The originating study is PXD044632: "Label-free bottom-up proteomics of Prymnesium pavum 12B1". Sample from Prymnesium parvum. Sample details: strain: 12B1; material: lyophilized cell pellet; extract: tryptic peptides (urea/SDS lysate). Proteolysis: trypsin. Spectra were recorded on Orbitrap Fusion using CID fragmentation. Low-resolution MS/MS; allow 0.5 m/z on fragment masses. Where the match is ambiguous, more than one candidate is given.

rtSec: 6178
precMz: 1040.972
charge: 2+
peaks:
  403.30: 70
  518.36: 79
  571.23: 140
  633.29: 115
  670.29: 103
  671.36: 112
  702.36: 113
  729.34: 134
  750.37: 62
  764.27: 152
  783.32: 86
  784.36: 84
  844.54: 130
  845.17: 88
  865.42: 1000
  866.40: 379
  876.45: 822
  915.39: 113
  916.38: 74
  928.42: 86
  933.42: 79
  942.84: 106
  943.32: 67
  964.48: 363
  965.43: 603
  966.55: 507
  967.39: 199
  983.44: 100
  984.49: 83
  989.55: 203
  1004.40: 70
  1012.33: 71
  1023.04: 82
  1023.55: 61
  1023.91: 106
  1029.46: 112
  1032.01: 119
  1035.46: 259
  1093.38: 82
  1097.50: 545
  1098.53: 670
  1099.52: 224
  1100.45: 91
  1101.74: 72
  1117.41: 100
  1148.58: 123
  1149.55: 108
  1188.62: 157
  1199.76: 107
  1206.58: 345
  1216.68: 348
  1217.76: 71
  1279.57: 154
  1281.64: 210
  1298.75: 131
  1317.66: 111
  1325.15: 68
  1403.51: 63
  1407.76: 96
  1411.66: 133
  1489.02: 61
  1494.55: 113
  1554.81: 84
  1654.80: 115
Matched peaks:
ion	m/z
y3 +VER	403.30
y5 +DD	633.29
y6 +M	764.27
y7 +T	865.42
y8 +V	964.48
y9 +A	1035.46
y10 +L	1148.58
y11 +M	1279.57
y12 +Q	1407.76
y14 +C[Carbamidomethyl]S	1654.80
b9	933.42
b11 +LA	1117.41
b12 +V	1216.68
b13 +T	1317.66
b9-H2O	915.39
b10-NH3	1029.46
a12	1188.62
precursor-H2O++	1032.01
y7 isotope	866.40
y10 isotope	1149.55
b12 isotope	1217.76
Peptide call: AGLNAC[Carbamidomethyl]SQMLAVTMDDVER
Match confidence: 0.99
Theoretical neutral mass: 2079.9387 Da
Bonds covered: 10 of 18
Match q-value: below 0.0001
Residues the ladder does not order: A1-A5, C6-S7, V17-R19